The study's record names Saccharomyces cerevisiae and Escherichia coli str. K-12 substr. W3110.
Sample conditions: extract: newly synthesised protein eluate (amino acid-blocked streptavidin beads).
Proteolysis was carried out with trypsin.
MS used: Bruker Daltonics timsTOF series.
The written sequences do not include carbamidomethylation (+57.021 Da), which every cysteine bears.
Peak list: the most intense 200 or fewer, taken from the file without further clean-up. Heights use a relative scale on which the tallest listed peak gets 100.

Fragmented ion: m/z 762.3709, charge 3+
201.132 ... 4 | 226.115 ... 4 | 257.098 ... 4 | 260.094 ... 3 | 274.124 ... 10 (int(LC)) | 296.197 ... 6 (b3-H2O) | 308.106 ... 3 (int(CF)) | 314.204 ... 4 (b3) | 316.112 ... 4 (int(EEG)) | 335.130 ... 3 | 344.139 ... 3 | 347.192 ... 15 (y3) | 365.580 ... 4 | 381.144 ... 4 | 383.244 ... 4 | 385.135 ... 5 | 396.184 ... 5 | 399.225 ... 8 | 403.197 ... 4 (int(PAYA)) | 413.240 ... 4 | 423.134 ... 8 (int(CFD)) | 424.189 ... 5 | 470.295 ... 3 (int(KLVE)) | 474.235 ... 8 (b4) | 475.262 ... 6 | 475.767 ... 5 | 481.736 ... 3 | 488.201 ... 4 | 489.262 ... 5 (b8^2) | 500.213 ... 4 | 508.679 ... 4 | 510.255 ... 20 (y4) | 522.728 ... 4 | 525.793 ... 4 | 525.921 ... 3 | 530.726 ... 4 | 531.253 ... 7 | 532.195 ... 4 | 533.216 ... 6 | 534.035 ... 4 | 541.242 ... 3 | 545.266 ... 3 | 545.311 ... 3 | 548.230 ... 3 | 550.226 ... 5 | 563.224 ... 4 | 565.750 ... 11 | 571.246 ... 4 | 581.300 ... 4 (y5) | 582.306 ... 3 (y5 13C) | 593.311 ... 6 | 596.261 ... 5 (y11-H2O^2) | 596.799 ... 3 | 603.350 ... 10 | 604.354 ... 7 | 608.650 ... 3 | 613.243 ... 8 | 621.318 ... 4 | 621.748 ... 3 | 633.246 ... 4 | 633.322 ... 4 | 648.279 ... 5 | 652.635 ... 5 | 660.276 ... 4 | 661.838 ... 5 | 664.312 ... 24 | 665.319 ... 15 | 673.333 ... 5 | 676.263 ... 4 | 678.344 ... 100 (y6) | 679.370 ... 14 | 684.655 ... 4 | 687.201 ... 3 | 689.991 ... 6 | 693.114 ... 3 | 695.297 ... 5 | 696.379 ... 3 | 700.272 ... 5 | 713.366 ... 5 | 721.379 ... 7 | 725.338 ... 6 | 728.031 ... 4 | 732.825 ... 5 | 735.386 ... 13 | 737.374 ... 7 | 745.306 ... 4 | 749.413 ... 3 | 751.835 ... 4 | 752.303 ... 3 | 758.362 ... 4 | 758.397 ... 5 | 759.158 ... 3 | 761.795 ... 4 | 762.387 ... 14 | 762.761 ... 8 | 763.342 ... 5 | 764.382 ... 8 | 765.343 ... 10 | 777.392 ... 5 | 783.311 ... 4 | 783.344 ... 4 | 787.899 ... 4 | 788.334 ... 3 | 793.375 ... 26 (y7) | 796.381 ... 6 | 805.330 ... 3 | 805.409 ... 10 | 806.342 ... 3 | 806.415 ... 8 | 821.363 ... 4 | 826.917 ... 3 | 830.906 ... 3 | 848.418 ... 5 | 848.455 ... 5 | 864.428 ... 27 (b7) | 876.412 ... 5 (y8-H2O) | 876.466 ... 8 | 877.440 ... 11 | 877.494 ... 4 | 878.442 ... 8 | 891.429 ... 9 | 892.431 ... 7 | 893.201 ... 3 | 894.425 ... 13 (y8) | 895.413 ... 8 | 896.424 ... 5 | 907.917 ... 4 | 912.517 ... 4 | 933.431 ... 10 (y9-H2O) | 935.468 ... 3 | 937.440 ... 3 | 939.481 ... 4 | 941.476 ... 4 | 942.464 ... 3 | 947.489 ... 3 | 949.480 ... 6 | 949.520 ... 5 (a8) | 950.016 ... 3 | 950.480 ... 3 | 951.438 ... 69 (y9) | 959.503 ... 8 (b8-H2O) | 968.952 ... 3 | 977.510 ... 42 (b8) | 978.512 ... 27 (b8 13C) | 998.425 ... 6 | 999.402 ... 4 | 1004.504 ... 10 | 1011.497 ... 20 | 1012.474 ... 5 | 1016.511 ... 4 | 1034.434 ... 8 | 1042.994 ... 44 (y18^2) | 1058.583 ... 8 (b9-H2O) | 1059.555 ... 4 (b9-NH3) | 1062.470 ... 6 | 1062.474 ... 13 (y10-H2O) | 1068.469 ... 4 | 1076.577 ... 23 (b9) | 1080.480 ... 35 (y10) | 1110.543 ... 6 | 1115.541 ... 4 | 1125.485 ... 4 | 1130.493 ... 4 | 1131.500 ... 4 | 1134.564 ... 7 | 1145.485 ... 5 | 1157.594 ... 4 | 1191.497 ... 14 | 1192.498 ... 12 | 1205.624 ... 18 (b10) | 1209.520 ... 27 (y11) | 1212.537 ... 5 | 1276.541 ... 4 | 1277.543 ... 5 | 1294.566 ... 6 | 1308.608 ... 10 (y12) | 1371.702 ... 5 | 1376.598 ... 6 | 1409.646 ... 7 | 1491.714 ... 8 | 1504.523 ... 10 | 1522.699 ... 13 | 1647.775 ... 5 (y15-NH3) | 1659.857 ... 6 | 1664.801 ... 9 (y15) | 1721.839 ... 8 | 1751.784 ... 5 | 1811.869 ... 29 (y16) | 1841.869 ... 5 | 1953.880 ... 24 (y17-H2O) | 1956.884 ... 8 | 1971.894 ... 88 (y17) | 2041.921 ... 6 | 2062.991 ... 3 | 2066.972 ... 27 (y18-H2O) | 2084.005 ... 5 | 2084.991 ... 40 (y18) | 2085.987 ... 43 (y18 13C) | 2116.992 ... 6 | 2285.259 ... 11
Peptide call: SLLCFDKLVEEGTDPAYAEK
Confidence: confident
Close rivals: none close
Modifications: only the fixed ones | Chemical formula: C101H157N23O35S | Monoisotopic mass: 2284.0933 Da | Precursor error: -1.1 ppm | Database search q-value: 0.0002